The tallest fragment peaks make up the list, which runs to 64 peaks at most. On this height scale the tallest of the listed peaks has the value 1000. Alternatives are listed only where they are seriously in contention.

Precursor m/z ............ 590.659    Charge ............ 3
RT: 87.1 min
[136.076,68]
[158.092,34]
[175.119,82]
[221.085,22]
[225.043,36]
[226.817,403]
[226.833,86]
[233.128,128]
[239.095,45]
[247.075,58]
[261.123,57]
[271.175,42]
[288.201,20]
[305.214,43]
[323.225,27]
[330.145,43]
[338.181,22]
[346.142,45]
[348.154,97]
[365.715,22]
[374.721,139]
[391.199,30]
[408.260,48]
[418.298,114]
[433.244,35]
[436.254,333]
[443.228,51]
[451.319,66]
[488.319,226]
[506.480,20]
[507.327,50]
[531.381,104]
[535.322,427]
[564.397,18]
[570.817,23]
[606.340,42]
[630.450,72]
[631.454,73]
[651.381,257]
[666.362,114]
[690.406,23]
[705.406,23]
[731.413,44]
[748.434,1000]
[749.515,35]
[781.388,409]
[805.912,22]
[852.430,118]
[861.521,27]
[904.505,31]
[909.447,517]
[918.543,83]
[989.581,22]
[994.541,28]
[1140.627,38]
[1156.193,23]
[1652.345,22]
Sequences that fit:
- [+304.2071]-MVMDAGLPYSILR [secure, 99%]
Mods: a TMTpro tag on the N-terminus
Molecular formula: C73[13C]7H133N17[15N]2O21S2
Theoretical neutral mass: 1768.9540 Da
Explained intensity: 75%
Bond coverage: 11 of 12
Neutral mass: 1768.955 Da
Order taken from the database: S10-I11
Explained peaks:
| m/z | ion |
|---|---|
| 175.119 | y1 |
| 288.201 | y2 |
| 488.319 | y4 |
| 651.381 | y5 |
| 748.434 | y6 |
| 374.721 | y6++ |
| 861.521 | y7 |
| 918.543 | y8 |
| 989.581 | y9 |
| 436.254 | b1 |
| 535.322 | b2 |
| 666.362 | b3 |
| 781.388 | b4 |
| 852.430 | b5 |
| 909.447 | b6 |
| 158.092 | y1-NH3 |
| 271.175 | y2-NH3 |
| 731.413 | y6-NH3 |
| 365.715 | y6-H2O++ |
| 408.260 | a1 |
| 507.327 | a2 |
| 233.128 | int PY-CO |
| 247.075 | int MD |
| 261.123 | int PY |
| 330.145 | int PYS-H2O |
| 346.142 | int VMD |
| 348.154 | int PYS |
| 136.076 | imm(Y) |
| 305.214 | tag ion |

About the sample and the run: The peptides result from digestion with trypsin. For these measurements the instrument was Orbitrap Fusion Lumos.